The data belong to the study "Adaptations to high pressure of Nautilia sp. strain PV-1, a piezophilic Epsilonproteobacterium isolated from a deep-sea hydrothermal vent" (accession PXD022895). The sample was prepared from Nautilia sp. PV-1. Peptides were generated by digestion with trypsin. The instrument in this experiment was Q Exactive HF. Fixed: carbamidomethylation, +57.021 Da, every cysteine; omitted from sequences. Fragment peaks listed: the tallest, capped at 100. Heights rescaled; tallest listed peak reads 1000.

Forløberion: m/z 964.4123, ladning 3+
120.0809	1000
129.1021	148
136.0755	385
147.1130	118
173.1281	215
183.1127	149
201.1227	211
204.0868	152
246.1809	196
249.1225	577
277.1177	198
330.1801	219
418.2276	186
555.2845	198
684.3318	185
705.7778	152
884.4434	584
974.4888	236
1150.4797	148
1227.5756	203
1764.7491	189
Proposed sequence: VTFEDGSFNMYDEEEDVTVEHGDVK (0.90)
Formula: C124H179N29O49S
Precursor mass error: +0.8 ppm
Bonds covered: 9 of 24
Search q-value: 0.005
From protein: Ribonucleoside-diphosphate reductase (NAMH_0403, B9L868)
Position in protein: 464-488
Observed mass: 2890.215 Da
Fragment annotation: 120.08 is imm F, 129.10 is y1-H2O+, 136.08 is imm Y, 147.11 is y1+, 173.13 is a2+, 183.11 is b2-H2O+, 201.12 is b2+, 246.18 is y2+, 249.12 is internal TF, 277.12 is internal FE, 330.18 is b3-H2O+, 418.23 is y4+, 555.28 is y5+, 684.33 is y6+, 884.44 is y8+, 1150.48 is y20++, 1227.58 is y11+